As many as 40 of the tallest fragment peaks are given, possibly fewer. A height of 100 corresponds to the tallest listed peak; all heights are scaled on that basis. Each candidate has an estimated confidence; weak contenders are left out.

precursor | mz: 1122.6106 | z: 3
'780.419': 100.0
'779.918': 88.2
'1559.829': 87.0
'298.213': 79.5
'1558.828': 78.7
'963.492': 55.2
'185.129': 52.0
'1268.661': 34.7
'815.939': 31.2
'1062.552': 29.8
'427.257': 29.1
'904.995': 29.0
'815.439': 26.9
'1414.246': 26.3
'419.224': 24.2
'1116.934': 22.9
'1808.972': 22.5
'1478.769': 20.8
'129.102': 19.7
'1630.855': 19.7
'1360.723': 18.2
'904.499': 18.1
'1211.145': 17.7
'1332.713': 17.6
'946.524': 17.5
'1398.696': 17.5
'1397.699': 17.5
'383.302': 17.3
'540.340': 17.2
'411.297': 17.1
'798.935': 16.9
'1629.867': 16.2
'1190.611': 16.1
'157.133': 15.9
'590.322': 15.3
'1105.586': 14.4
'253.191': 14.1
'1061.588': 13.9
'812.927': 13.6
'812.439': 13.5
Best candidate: IALIEYKDGEKSYILAPTGLQVGMKVESGQK
Confidence: 0.90
Could also be: none
Modifications: none; Molecular formula: C151H249N37O47S; Error: +4.4 ppm; Matched intensity: 77%; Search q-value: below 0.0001; From protein: Large ribosomal subunit protein uL2 (rplB, B2UMT7); Protein positions: 91-121; Species: Akkermansia muciniphila; Measured neutral mass: 3364.810 Da
Interpreted peaks: y4 419.224, y9 963.492, y10 1062.552, y11 1190.611, y13 1360.723, y15 1558.828, y15++ 779.918, y16 1629.867, y16++ 815.439, b2 185.129, b3 298.213, b4 411.297, b5 540.340, b8 946.524, b14++ 812.439, b16++ 904.499, y1-H2O 129.102, a2 157.133, a4 383.302, precursor-NH3+++ 1116.934, internal-ALIE 427.257, y15++ isotope 780.419, y16++ isotope 815.939, b16++ isotope 904.995, y15 isotope 1559.829

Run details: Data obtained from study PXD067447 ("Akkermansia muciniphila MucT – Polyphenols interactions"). Organism(s): Akkermansia muciniphila ATCC BAA-835. Recorded for this sample: strain: MucT (ATCC BAA-835); material: cells; medium: basal medium; treatment: vehicle control; time: 12 h. Digestion protease: trypsin. Instrument: Orbitrap Exploris 480 (fragmentation by HCD).